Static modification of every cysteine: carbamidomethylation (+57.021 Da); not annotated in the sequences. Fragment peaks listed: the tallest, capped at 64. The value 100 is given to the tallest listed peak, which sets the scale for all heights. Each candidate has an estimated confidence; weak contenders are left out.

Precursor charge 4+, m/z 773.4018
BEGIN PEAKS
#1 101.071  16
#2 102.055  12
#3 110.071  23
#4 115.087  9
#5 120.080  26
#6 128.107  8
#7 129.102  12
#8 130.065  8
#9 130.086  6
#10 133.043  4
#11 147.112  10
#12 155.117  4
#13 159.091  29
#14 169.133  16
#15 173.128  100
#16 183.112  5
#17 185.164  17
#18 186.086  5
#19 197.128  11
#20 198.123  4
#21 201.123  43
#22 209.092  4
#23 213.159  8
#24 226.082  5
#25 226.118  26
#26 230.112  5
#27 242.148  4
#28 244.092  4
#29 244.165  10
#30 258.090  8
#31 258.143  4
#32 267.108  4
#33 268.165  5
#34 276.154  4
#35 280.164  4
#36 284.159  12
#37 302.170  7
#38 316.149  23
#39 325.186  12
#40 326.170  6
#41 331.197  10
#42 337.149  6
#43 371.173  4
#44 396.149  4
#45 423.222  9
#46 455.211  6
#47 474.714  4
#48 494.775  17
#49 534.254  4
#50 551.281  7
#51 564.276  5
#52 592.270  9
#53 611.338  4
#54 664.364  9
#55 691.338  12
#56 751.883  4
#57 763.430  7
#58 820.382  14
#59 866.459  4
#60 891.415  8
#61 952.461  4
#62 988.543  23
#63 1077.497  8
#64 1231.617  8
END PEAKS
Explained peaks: [(147.112, "y1"), (276.154, "y2"), (423.222, "y3"), (551.281, "y4"), (664.364, "y5"), (763.430, "y6"), (988.543, "y8"), (494.775, "y8++"), (1231.617, "y10"), (201.123, "b2"), (302.170, "b3"), (129.102, "y1-H2O"), (130.086, "y1-NH3"), (258.143, "y2-H2O"), (534.254, "y4-NH3"), (183.112, "b2-H2O"), (284.159, "b3-H2O"), (611.338, "b6-H2O"), (173.128, "a2"), (169.133, "internal PV-CO"), (185.164, "internal IV-CO"), (186.086, "internal AN"), (197.128, "internal PV"), (198.123, "internal PQ-CO"), (213.159, "internal IV"), (226.082, "internal NE-H2O"), (226.118, "internal PQ"), (242.148, "internal IQ"), (244.092, "internal NE"), (258.090, "internal PC"), (267.108, "internal EH"), (316.149, "internal TVD"), (325.186, "internal PQV"), (326.170, "internal DLP"), (371.173, "internal PCI"), (396.149, "internal EEH"), (455.211, "internal PVEE"), (592.270, "internal PVEEH"), (691.338, "internal PVEEHV"), (101.071, "Q immonium"), (102.055, "E immonium"), (110.071, "H immonium"), (120.080, "F immonium"), (133.043, "C(cam) immonium")]
Sequence: TVTVDLPVEEHVPCIVANEPQVIQFEK
How sure: 0.90
PTMs: only the fixed ones
Monoisotopic mass: 3089.5743 Da
Explained intensity: 79%
Protein match: BMA-HSP-110 (bma-hsp-110, A0A0K0IYH1)
Location: 561-587
Stretches of unproven order: T1-V2, V4-A17, N18-E19, P20-Q21

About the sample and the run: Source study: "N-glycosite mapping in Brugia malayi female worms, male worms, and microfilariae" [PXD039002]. The sample originates from Brugia malayi. Sample conditions: material: whole worms; time: adult male; treatment: PNGase F deglycosylation in 18O water; extract: total tryptic peptides (no enrichment). Cleavage enzyme: trypsin. Mass spectrometer used: Q Exactive.